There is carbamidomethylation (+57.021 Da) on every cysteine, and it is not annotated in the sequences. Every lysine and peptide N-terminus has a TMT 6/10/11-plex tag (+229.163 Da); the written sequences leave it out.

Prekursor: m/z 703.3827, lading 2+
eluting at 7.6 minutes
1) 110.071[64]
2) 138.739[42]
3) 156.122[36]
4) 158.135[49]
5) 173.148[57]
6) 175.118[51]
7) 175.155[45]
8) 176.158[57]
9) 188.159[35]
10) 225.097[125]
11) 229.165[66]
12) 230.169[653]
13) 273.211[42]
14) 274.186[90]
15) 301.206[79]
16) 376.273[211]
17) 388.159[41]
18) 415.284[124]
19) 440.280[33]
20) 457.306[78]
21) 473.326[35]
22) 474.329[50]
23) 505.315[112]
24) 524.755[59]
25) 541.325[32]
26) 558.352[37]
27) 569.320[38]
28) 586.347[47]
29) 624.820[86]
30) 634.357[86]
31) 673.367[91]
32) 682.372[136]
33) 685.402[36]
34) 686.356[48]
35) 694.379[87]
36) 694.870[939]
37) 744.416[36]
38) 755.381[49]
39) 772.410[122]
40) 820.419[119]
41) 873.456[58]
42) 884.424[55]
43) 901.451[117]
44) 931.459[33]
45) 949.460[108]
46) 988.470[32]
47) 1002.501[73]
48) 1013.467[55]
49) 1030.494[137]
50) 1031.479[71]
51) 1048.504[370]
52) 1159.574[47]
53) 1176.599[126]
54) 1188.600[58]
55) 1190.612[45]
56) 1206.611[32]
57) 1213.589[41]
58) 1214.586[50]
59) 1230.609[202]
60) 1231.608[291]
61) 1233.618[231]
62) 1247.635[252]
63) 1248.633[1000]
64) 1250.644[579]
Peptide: AREGEEEK (prob. 99%)
Mods: only the fixed ones | Matched intensity: 41% | Bonds covered: 6 of 7 | Neutral mass: 1404.751 Da | Residues the ladder does not order: G4-E5
Assigned peaks:
694.870: precursor-NH3^2
230.169: intact tag
376.273: y1
1030.494: b7
772.410: b5
820.419: y5
901.451: b6
505.315: y2
949.460: y6
694.379: precursor-H2O^2
634.357: y3
301.206: b1
457.306: b2
1002.501: a7
873.456: a6
884.424: b6-NH3
1013.467: b7-NH3
755.381: b5-NH3
586.347: b3
273.211: a1
569.320: b3-NH3
558.352: a3
744.416: a5
440.280: b2-NH3
931.459: y6-H2O

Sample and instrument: Digestion: trypsin. Fragmentation used: HCD.